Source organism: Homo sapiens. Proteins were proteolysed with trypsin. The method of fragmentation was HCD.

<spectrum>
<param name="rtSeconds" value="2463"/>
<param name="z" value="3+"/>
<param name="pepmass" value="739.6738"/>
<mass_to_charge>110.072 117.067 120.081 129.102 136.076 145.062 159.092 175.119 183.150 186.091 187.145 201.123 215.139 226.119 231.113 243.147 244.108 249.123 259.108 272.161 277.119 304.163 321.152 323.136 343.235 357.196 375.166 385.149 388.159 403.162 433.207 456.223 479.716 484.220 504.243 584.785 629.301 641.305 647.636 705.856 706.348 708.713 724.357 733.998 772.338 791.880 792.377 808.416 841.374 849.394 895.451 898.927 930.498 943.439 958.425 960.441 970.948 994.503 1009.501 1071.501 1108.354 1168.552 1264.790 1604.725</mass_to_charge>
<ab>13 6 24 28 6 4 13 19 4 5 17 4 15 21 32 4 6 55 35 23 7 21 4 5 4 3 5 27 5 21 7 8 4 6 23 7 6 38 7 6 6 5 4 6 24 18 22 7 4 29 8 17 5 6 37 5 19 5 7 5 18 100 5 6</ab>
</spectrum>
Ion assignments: 110.072 (imm H), 117.067 (int. GS-CO), 120.081 (imm F), 145.062 (int. GS), 159.092 (imm W), 175.119 (y1), 243.147 (int. NK), 244.108 (y4-NH3++), 249.123 (a2), 259.108 (b2-H2O), 277.119 (b2), 304.163 (y2), 321.152 (y5++), 403.162 (b4-H2O), 433.207 (y3), 479.716 (y7++), 504.243 (y4), 584.785 (y9++), 641.305 (y5), 647.636 (y17+++), 705.856 (y11++), 733.998 (prec-NH3+++), 772.338 (y6), 791.880 (y13++), 792.377 (y13++ M+1), 849.394 (y14++), 898.927 (y15++), 958.425 (y7), 970.948 (y17++), 1071.501 (y8), 1168.552 (y9)
Ranking:
  EFGSVN[Deamidated]GDNKPIWMHAEER [0.95]
  EFGSVNGDN[Deamidated]KPIWMHAEER [0.05]
The peaks do not settle the modification site.
PTMs: deamidation on N6; Calculated monoisotopic mass: 2215.9957 Da; Precursor mass error: +1.8 ppm; Explained intensity: 65%; Protein: Kinesin light chain 2 (KLC2, Q9H0B6); Position in protein: 400-418; Residues the ladder does not order: E1-F2, G3-S4, G7-D8, N9-K10